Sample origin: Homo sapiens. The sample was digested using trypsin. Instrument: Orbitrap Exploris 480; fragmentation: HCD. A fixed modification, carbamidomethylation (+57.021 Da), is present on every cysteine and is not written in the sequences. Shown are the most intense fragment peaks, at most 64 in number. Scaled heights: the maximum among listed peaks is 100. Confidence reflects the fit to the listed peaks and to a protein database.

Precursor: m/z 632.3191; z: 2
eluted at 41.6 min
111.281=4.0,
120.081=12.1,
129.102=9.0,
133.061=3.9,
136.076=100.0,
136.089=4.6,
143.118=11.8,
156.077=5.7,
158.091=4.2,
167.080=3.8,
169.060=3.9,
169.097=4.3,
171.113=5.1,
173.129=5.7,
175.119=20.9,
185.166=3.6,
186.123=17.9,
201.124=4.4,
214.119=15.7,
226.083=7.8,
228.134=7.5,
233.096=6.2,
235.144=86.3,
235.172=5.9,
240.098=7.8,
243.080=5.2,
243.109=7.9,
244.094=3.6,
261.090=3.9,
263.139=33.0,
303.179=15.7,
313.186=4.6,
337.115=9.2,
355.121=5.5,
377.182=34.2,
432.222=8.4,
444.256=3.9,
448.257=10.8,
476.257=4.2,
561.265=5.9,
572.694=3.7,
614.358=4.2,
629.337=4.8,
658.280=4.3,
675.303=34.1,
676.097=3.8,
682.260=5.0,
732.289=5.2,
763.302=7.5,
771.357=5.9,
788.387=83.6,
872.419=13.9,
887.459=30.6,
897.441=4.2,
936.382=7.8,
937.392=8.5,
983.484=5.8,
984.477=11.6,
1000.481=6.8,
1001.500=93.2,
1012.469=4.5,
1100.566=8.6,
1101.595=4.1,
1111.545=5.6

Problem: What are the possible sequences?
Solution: YVNVLNEEQR
Assignment confidence: very strong, 99%
Other contenders: none

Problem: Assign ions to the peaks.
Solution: imm(Y) (136.08), y1-NH3+ (158.09), y1+ (175.12), VN-CO internal (186.12), VN internal (214.12), NE-H2O internal (226.08), LN internal (228.13), a2+ (235.14), NE internal (244.09), b2+ (263.14), y2+ (303.18), VNV internal (313.19), b3+ (377.18), y3+ (432.22), a4+ (448.26), b4+ (476.26), y4+ (561.27), y5-NH3+ (658.28), y5+ (675.30), y6-NH3+ (771.36), y6+ (788.39), y7+ (887.46), y8-H2O+ (983.48), y8-NH3+ (984.48), y8+ (1001.50), y9+ (1100.57)

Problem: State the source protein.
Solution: Catalase (CAT, P04040), residues 447 to 456.

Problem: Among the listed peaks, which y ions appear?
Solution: y1, y2, y3, y4, y5, y6, y7, y8 and y9.

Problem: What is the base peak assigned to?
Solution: For m/z 136.076, the assignment is imm(Y): the immonium ion of tyrosine.

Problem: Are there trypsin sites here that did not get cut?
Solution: No, none.